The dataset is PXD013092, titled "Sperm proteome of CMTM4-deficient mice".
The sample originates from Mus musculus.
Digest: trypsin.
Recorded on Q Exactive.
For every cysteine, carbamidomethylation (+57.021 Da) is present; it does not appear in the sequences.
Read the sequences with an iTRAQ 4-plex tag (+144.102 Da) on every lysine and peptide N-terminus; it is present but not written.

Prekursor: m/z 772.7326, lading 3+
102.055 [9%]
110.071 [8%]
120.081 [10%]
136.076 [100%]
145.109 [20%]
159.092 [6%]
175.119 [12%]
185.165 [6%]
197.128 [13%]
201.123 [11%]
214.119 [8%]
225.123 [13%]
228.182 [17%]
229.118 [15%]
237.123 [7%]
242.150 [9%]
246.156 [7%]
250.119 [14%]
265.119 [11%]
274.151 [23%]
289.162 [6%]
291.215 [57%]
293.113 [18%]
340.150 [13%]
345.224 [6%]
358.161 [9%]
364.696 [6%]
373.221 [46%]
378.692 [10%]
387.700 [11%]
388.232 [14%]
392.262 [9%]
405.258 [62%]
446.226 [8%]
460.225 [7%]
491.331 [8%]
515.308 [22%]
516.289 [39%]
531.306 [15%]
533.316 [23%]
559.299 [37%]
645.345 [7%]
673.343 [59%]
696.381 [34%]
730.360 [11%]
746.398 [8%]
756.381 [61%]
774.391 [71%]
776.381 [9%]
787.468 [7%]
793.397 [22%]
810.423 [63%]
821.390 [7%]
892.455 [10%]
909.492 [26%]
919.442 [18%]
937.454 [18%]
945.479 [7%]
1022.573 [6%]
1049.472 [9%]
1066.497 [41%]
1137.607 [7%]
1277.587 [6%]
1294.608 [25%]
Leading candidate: EVWNTYELDLVNYQNK (confidence 99%)
Modifications: only the fixed ones; Calculated mass: 2315.1677 Da; Precursor mass error: +3.5 ppm; Bond coverage: 15 of 15; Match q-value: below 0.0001; Source protein: Cytoplasmic dynein 1 heavy chain 1 (Dync1h1, Q9JHU4); Taxon: Mus musculus
Fragment assignments: 102.055 = Imm-E; 136.076 = Imm-Y; 145.109 = cleaved tag; 159.092 = Imm-W; 201.123 = int. LD-CO; 214.119 = int. VN; 229.118 = int. LD; 237.123 = int. TY-CO; 246.156 = a1; 265.119 = int. TY; 274.151 = b1; 291.215 = y1; 293.113 = int. YE; 340.150 = int. ELD-H2O; 345.224 = a2; 358.161 = int. ELD; 373.221 = b2; 388.232 = y2-NH3; 405.258 = y2; 515.308 = y3-H2O; 516.289 = y3-NH3; 531.306 = a3; 533.316 = y3; 559.299 = b3; 645.345 = a4; 673.343 = b4; 696.381 = y4; 746.398 = a5; 756.381 = b5-H2O; 774.391 = b5; 793.397 = y5-NH3; 810.423 = y5; 909.492 = y6; 919.442 = b6-H2O; 937.454 = b6; 1022.573 = y7; 1049.472 = b7-NH3; 1066.497 = b7; 1137.607 = y8; 1277.587 = b9-NH3; 1294.608 = b9